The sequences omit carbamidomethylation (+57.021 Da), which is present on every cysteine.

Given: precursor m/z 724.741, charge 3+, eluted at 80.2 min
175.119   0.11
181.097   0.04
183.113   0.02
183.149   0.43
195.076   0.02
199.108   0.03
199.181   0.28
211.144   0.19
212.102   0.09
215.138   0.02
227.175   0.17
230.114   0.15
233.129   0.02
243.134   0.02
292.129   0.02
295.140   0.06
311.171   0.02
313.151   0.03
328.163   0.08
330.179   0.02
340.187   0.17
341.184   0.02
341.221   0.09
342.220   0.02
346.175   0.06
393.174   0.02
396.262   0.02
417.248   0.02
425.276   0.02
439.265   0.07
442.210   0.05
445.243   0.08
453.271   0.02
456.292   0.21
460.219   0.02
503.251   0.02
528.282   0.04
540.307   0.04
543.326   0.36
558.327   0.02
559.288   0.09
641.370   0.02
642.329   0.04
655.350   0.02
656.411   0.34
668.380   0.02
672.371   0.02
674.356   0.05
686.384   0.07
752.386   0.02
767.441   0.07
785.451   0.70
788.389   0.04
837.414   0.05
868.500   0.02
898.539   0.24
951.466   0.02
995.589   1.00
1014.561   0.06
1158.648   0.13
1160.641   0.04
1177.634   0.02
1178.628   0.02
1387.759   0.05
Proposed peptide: LINPTFVTQYPIEISPLAR
Probability: 0.99
Formula: C102H162N24O28
Explained intensity: 90%
Backbone bonds with an ion: 12 of 18
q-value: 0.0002
Source protein: Lysine--tRNA ligase (lysS, P56126)
Residues: 371-389
Organism: Helicobacter pylori
Measured neutral mass: 2171.201 Da
Marked peaks:
175.119   0.11 y1
181.097   0.04 internal PT-H2O
183.113   0.02 ?
183.149   0.43 internal PI-CO
195.076   0.02 ?
199.108   0.03 internal PT
199.181   0.28 a2
211.144   0.19 internal PI
212.102   0.09 internal NP
215.138   0.02 internal IE-CO
227.175   0.17 b2
230.114   0.15 internal TQ
233.129   0.02 ?
243.134   0.02 internal IE
292.129   0.02 internal QY
295.140   0.06 internal NPT-H2O
311.171   0.02 ?
313.151   0.03 internal NPT
328.163   0.08 internal PTF-H2O
330.179   0.02 ?
340.187   0.17 internal PIE
341.184   0.02 internal PIE+i
341.221   0.09 b3
342.220   0.02 y3-NH3
346.175   0.06 internal PTF
393.174   0.02 internal TQY
396.262   0.02 ?
417.248   0.02 ?
425.276   0.02 ?
439.265   0.07 y4-NH3
442.210   0.05 ?
445.243   0.08 internal PTFV
453.271   0.02 internal PIEI
456.292   0.21 y4
460.219   0.02 internal NPTF
503.251   0.02 internal YPIE
528.282   0.04 ?
540.307   0.04 internal PIEIS
543.326   0.36 y5
558.327   0.02 ?
559.288   0.09 ?
641.370   0.02 ?
642.329   0.04 ?
655.350   0.02 ?
656.411   0.34 y6
668.380   0.02 b6-H2O
672.371   0.02 ?
674.356   0.05 internal PTFVTQ
686.384   0.07 b6
752.386   0.02 ?
767.441   0.07 b7-H2O
785.451   0.70 b7
788.389   0.04 ?
837.414   0.05 ?
868.500   0.02 b8-H2O
898.539   0.24 y8
951.466   0.02 ?
995.589   1.00 y9
1014.561   0.06 b9
1158.648   0.13 y10
1160.641   0.04 ?
1177.634   0.02 b10
1178.628   0.02 b10+i
1387.759   0.05 b12

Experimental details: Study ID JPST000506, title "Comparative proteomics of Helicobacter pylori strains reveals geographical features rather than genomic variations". The sample: organism: Helicobacter pylori. The digest was prepared with trypsin.